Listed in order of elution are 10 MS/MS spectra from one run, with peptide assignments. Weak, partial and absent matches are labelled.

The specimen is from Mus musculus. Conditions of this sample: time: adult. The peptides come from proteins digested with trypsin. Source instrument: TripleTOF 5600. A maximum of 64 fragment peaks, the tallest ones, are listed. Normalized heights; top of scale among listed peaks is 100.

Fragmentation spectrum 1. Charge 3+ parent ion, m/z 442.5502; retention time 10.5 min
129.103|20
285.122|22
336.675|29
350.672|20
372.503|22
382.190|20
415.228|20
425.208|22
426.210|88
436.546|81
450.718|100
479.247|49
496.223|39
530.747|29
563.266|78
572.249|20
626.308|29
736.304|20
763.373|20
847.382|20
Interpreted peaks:
mz,ion
129.10,y1-H2O
350.67,b6(2+)
382.19,y7(2+)
426.21,b4
436.55,precursor-H2O(3+)
450.72,y8(2+)
479.25,y5
496.22,b9(2+)
530.75,b10-H2O(2+)
563.27,b5
626.31,y6
763.37,y7
847.38,b7
Candidate: RGPDHHFSGSTK, fairly confident
Modifications: none
Bond coverage: 5 of 11
Protein: Metabotropic glycine receptor (Gpr158, Q8C419)
Organism: Mus musculus

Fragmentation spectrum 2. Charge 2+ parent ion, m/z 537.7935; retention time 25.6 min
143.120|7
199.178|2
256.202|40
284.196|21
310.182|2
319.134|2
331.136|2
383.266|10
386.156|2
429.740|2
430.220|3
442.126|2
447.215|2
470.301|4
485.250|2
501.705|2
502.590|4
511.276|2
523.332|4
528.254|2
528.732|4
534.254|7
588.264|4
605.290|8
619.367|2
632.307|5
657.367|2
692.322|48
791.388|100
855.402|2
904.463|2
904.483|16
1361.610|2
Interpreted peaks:
mz,ion
199.18,a2
256.20,a3
284.20,b3
383.27,b4
692.32,y5
791.39,y6
Candidate: LLGVLM(+15.99)PC(+57.02)R, tentative; else LGLVLM(+15.99)PC(+57.02)R, doubtful

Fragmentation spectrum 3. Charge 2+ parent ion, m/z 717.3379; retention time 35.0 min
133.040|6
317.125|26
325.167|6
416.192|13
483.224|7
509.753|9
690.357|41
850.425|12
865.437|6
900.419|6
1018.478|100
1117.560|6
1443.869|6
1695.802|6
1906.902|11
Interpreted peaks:
mz,ion
317.13,b3
416.19,b4
690.36,y6
1018.48,y9
1117.56,y10
Candidate: GVC(+57.02)VPAC(+57.02)PPGTYR, fairly confident
Modifications: carbamidomethylation on C3 and carbamidomethylation on C7
Bond coverage: 3 of 12
Protein: Insulin-like growth factor 1 receptor (Igf1r, Q60751)
Organism: Mus musculus

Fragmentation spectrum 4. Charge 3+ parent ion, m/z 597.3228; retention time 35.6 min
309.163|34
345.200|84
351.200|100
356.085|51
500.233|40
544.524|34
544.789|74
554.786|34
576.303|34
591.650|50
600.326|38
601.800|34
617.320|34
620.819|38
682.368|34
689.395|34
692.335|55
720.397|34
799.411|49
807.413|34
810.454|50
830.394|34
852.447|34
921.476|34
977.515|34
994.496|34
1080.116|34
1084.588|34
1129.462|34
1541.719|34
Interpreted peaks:
mz,ion
345.20,b6(2+)
554.79,b9(2+)
576.30,b5
591.65,precursor-NH3(3+)
689.40,b6
720.40,y11(2+)
810.45,y6
852.45,b7
921.48,y7-NH3
Candidate: RGHPQIYQQQFIFK, fairly confident
Modifications: none
Bond coverage: 6 of 13
Protein: Adhesion G protein-coupled receptor F5 (Adgrf5, G5E8Q8)
Organism: Mus musculus

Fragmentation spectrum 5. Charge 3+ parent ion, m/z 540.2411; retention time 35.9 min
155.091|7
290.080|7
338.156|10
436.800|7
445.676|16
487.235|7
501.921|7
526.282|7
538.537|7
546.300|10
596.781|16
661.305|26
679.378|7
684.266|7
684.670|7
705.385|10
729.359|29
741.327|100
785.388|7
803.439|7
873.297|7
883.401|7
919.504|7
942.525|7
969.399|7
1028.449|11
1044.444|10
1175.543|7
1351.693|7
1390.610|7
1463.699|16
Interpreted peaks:
mz,ion
290.08,C(+57.02)E internal
445.68,b6(2+)
596.78,y8(2+)
661.31,y9(2+)
729.36,y5
741.33,y10(2+)
873.30,b6-NH3
969.40,b7-H2O
1028.45,y7-NH3
1175.54,y8-NH3
Candidate: HC(+57.02)EFC(+57.02)RPFFYR, fairly confident
Modifications: carbamidomethylation on C2 and carbamidomethylation on C5
Bond coverage: 4 of 10
Protein: Laminin subunit beta-2 (Lamb2, Q61292)
Organism: Mus musculus

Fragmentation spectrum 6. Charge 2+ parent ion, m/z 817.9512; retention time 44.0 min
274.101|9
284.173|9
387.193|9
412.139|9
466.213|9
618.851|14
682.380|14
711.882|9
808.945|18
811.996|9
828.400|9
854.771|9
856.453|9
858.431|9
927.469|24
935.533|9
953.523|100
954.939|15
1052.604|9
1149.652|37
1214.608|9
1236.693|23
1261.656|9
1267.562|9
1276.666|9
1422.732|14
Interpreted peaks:
mz,ion
387.19,LGES internal
618.85,y11(2+)
682.38,b7
711.88,y13(2+)
808.95,precursor-H2O(2+)
935.53,y8-H2O
953.52,y8
1052.60,y9
1149.65,y10
1236.69,y11
1261.66,b12
1422.73,y13
Candidate: VLGESPVPHTMLNLK, fairly confident
Modifications: none
Bond coverage: 6 of 14

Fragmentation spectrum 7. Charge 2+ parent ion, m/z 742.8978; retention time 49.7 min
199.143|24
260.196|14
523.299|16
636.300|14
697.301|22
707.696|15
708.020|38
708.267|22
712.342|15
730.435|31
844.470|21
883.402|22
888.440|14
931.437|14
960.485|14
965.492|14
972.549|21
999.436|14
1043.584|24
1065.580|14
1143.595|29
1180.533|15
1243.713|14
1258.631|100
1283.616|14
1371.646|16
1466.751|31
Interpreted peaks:
mz,ion
260.20,y2
730.44,y6
844.47,y7
972.55,y8
1143.60,y11
1258.63,y12
Candidate: ILDGGGQNDILEIK, fairly confident
Modifications: none
Bond coverage: 6 of 13
Protein: Phospholipid-transporting ATPase ABCA1 (Abca1, P41233)
Organism: Mus musculus

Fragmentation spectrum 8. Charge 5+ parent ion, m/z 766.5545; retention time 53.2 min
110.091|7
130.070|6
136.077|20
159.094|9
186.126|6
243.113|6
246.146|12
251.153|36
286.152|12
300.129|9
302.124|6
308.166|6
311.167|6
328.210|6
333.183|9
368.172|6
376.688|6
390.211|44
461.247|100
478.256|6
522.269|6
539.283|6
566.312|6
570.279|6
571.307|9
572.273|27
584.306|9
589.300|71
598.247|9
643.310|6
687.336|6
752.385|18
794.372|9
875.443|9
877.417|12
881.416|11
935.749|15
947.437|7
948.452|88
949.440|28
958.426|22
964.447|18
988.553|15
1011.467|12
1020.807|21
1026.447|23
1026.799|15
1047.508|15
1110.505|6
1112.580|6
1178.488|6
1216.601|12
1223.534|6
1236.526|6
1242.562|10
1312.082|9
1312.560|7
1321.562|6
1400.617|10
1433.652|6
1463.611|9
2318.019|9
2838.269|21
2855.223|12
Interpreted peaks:
mz,ion
136.08,imm Y
159.09,imm W
251.15,b2
286.15,y6-H2O(2+)
308.17,b3
333.18,y3
368.17,y7-NH3(2+)
376.69,y7(2+)
390.21,y4
461.25,y5
572.27,y6-NH3
589.30,y6
948.45,b9
964.45,b26(3+)
1026.45,b27(3+)
1312.08,b24-H2O(2+)
1312.56,b24-NH3(2+)
Candidate: LHGLGPEDEGIYHC(+57.02)APSAWVQHADYSWYQAGSAR, fairly confident
Modifications: carbamidomethylation on C14
Bond coverage: 9 of 33
Protein: Immunoglobulin superfamily member 8 (Igsf8, Q8R366)
Organism: Mus musculus

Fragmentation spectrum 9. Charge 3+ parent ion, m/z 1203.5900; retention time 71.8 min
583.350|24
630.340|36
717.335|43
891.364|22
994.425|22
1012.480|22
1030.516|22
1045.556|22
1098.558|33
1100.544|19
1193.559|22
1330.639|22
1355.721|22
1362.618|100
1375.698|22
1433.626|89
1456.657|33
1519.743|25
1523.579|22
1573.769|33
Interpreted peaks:
mz,ion
717.34,y7
1362.62,y14
1375.70,b13
1433.63,y15
Candidate: GFPEVSFQPTSVVVVTWESVAPYGGPSSSPAEEGK, tentative

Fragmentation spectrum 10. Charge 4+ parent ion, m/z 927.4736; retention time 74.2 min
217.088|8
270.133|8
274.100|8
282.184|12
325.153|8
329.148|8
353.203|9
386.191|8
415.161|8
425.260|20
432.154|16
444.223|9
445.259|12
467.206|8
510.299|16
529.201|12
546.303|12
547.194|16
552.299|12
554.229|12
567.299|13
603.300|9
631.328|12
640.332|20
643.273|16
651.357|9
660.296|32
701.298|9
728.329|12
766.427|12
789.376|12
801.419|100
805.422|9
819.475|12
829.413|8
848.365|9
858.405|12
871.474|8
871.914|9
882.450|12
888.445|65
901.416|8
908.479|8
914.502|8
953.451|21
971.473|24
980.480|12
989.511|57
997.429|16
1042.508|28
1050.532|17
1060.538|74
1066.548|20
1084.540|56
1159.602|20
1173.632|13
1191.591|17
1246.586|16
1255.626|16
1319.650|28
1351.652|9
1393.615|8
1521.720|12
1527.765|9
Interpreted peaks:
mz,ion
282.18,IPA internal
329.15,AADA internal
445.26,y4
546.30,y5
547.19,b5
660.30,b6
789.38,y15-H2O(2+)
801.42,y8
871.91,y16(2+)
888.45,y9
953.45,b9-H2O
971.47,b9
989.51,y10
1042.51,y11-H2O
1060.54,y11
1066.55,b10-H2O
1084.54,b10
1159.60,y12
1255.63,y25(2+)
1319.65,y13
Candidate: SENTDIPTLLIPAITAADAGFYLC(+57.02)VATSPTGTAQAR, fairly confident
Modifications: carbamidomethylation on C24
Bond coverage: 14 of 35
Protein: Basement membrane-specific heparan sulfate proteoglycan core protein (Hspg2, E9PZ16)
Organism: Mus musculus